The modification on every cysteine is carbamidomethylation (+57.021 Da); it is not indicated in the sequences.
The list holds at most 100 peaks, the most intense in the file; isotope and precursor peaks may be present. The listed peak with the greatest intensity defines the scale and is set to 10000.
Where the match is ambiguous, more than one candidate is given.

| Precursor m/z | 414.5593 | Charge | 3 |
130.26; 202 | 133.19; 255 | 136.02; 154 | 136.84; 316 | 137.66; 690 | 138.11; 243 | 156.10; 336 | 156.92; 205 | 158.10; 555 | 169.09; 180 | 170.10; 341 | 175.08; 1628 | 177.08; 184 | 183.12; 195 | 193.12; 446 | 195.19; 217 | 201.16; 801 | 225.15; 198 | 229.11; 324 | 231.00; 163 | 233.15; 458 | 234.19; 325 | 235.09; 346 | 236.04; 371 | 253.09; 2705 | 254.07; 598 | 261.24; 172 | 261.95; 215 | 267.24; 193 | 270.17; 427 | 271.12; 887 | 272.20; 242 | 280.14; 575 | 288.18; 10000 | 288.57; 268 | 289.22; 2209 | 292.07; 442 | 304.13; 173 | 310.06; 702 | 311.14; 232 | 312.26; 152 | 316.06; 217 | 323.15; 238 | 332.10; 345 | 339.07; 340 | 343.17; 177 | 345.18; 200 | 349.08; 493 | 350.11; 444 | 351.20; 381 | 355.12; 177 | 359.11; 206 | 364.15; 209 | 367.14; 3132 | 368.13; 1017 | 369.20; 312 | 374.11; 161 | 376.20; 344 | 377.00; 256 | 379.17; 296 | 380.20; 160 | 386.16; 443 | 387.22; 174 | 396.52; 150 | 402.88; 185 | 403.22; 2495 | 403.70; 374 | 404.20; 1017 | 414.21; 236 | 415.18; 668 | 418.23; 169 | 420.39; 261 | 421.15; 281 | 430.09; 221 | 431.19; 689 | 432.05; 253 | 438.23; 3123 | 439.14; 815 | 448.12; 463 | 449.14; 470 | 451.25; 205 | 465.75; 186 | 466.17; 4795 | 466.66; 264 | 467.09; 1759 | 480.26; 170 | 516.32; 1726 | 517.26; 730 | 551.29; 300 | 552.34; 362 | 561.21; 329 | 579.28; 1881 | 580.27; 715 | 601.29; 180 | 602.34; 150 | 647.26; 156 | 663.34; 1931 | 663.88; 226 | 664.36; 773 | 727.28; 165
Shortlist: {"DHGGVIFLDLR": "99%"}
Chemical formula: C56H88N16O16 | Theoretical neutral mass: 1240.6564 Da | Mass error: -0.3 ppm | Explained intensity: 57% | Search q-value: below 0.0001 | Source protein: Aspartate--tRNA(Asp/Asn) ligase (aspS, Q112K0) | Residues: 29-39 | Observed mass: 1240.656 Da | Order not shown by the fragments: D1-H2
Peak assignments: 175.08 (y1); 235.09 (b2-H2O); 253.09 (b2); 271.12 (y2-NH3); 288.18 (y2); 292.07 (b3-H2O); 310.06 (b3); 349.08 (b4-H2O); 367.14 (b4); 368.13 (b4 13C); 403.22 (y3); 438.23 (y7++); 466.17 (b5); 516.32 (y4); 517.26 (y4 13C); 579.28 (b6); 580.27 (b6 13C); 663.34 (y5)

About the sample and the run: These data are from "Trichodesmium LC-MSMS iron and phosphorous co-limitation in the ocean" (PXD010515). Source organism: Trichodesmium erythraeum IMS101. The sample: strain: IMS101. Peptides were produced with trypsin as the protease. The instrument used was Orbitrap Fusion. The fragment scans are low resolution (about ±0.5 m/z).